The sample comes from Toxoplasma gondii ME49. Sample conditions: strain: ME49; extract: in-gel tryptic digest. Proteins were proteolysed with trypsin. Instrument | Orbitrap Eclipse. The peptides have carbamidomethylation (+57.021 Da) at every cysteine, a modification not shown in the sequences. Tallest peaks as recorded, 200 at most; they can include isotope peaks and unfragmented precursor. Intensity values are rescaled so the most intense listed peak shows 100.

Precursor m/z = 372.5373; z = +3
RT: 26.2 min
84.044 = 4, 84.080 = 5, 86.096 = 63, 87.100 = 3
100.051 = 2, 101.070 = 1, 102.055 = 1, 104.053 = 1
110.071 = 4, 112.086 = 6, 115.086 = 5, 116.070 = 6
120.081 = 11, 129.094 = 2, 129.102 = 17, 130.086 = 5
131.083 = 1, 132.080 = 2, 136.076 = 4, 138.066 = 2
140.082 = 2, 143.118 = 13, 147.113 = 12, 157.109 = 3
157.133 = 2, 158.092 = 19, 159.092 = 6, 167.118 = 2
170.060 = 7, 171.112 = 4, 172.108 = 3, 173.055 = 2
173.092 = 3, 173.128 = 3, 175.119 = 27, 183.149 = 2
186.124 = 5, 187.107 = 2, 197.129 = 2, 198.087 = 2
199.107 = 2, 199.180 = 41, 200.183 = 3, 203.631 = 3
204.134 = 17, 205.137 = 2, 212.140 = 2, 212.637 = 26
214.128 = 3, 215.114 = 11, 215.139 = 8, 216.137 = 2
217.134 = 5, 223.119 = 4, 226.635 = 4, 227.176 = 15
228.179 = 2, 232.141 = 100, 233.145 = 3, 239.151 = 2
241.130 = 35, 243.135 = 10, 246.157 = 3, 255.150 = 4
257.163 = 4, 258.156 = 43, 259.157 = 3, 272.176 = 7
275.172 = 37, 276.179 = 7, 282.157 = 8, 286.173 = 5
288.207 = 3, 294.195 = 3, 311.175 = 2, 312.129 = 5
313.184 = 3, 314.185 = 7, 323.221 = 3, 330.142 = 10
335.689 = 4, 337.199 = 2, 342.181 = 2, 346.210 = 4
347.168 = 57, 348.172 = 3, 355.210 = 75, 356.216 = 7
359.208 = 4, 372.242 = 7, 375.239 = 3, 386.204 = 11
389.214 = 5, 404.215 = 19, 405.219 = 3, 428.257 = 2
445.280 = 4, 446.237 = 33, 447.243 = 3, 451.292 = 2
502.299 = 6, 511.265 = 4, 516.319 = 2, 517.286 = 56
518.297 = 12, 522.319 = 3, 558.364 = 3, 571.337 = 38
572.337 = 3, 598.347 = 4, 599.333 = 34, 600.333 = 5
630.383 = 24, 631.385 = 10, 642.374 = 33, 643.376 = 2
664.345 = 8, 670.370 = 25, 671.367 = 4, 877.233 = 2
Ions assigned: 175.12 -> y1, 232.14 -> y2, 347.17 -> y3, 446.24 -> y4, 664.35 -> y6, 258.16 -> b2, 355.21 -> b3, 226.64 -> b4^2, 599.33 -> b5, 670.37 -> b6, 335.69 -> b6^2, 157.11 -> y1-H2O, 158.09 -> y1-NH3, 214.13 -> y2-H2O, 215.11 -> y2-NH3, 330.14 -> y3-NH3, 241.13 -> b2-NH3, 337.20 -> b3-H2O, 571.34 -> a5, 642.37 -> a6, 143.12 -> AV-CO internal, 171.11 -> AV internal, 173.06 -> DG internal, 342.18 -> PPF internal, 112.09 -> Imm-R-NH3, 120.08 -> Imm-F, 233.15 -> y2 isotope, 259.16 -> b2 isotope, 348.17 -> y3 isotope, 356.22 -> b3 isotope, 447.24 -> y4 isotope, 572.34 -> a5 isotope, 600.33 -> b5 isotope, 643.38 -> a6 isotope, 671.37 -> b6 isotope
Sequences that fit: {"TRPPFAVDGR": 0.99}
PTMs: none; Molecular formula: C49H78N16O14; Calculated mass: 1114.5883 Da; Mass error: +1.5 ppm; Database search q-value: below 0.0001; Organism: Toxoplasma gondii; Measured neutral mass: 1114.590 Da